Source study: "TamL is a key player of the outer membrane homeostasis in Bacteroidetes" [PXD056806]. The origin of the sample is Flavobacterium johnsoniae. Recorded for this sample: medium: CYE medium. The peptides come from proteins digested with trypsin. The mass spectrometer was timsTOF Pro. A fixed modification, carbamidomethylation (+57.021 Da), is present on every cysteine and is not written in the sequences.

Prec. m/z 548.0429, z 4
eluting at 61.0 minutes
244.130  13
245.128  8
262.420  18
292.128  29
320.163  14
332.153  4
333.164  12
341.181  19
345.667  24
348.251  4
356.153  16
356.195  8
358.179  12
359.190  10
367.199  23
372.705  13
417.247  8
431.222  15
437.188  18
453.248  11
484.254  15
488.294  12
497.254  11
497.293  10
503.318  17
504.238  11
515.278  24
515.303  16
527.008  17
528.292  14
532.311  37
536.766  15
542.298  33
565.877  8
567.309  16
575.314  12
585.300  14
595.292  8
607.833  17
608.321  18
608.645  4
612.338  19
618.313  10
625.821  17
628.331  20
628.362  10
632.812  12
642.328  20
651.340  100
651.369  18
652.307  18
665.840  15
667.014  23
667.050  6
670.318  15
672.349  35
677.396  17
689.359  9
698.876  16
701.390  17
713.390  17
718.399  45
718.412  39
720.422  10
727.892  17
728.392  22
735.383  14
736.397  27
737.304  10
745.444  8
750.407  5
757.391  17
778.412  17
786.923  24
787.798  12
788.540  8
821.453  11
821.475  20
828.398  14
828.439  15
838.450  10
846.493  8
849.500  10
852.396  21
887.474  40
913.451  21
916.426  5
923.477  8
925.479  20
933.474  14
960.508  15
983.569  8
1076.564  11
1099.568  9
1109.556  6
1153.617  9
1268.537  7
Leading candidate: TAPFSITGLSSGSHTIEIKDK
Confidence in the match: almost certain, 99%
Other candidates: none
Calculated monoisotopic mass: 2188.1376 Da; Protein match: SprB (sprB, A1E5U5); Observed mass: 2188.142 Da
Peak identities: 244.130: y2-H2O; 503.318: y4; 504.238: b5; 607.833: y11^2; 642.328: y12-H2O^2; 651.340: y12^2; 698.876: y13-H2O^2; 727.892: y14-NH3^2; 728.392: y14-NH3^2+i; 736.397: y14^2; 745.444: y6; 757.391: b8-H2O; 778.412: y15-NH3^2; 786.923: y15^2; 846.493: y7; 960.508: y18^2; 983.569: y8
Further peaks fit a co-eluting peptide: ANLDKFMTSVQGSIK/3 at m/z 546.95, with 532.311: y5; 542.298: b5; 689.359: b6; 718.412: y7